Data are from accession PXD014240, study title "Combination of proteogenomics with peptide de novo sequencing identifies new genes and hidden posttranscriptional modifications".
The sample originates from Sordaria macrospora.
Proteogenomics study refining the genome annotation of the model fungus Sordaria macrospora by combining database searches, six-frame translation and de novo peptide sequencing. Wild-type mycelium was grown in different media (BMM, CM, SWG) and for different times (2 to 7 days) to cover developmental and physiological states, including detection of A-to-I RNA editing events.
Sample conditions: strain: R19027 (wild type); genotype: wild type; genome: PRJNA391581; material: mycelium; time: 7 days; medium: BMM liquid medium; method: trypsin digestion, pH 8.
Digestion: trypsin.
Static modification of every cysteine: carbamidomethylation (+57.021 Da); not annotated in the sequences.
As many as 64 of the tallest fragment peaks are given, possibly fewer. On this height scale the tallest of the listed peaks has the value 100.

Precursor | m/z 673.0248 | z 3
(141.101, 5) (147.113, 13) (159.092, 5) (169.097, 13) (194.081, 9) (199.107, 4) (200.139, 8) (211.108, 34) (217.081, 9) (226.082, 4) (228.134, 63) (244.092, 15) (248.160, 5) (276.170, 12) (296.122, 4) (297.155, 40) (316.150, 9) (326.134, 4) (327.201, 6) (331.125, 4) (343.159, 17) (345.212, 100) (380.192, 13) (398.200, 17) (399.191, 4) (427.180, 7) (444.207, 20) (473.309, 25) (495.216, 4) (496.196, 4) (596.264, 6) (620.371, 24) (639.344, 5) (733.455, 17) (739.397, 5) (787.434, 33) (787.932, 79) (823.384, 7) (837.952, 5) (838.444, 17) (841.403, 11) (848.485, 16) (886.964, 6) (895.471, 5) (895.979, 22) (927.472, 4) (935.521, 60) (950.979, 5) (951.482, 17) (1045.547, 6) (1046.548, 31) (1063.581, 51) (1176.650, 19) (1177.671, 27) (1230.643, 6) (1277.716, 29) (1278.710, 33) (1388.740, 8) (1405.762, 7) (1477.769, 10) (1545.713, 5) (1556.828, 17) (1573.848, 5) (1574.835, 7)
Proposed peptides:
1) VQDTPAQTLQSDIFKPTK (confident, 99%)
Formula: C89H145N23O30; Monoisotopic mass: 2016.0528 Da; Explained intensity: 77%; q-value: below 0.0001; Protein's organism: Sordaria macrospora; Measured neutral mass: 2016.053 Da; Termini: one end was not made by the enzyme; Residues whose order the peaks leave open: V1-Q2, P5-A6
Marked peaks: y3+ = 345.212 | b2+ = 228.134 | y8+ = 935.521 | y9+ = 1063.581 | int(PAQ) = 297.155 | b2-NH3+ = 211.108 | y11+ isotope = 1278.710 | y14++ = 787.434 | y9-NH3+ = 1046.548 | y11+ = 1277.716 | y4+ = 473.309 | y5+ = 620.371 | b4+ = 444.207 | y10+ = 1176.650 | y6+ = 733.455 | y14-NH3+ = 1556.828 | int(TPAQ) = 398.200 | b3+ = 343.159 | y7+ = 848.485 | int(QD) = 244.092 | int(PA) = 169.097 | y1+ = 147.113 | int(FK) = 276.170 | b8+ = 841.403 | int(DT) = 217.081 | int(SDI) = 316.150 | y12-NH3+ = 1388.740 | a2+ = 200.139 | b8-H2O+ = 823.384 | b4-NH3+ = 427.180 | y12+ = 1405.762 | y9-H2O+ = 1045.547 | y16-NH3++ = 886.964 | y3-H2O+ = 327.201 | y2+ = 248.160 | y14+ = 1573.848 | y17-NH3++ = 950.979 | y15++ = 837.952 | int(PA-CO) = 141.101 | int(PAQTLQ) = 639.344 | y16++ = 895.471 | b3-NH3+ = 326.134 | int(TP) = 199.107 | int(QSD) = 331.125 | b17-NH3++ = 927.472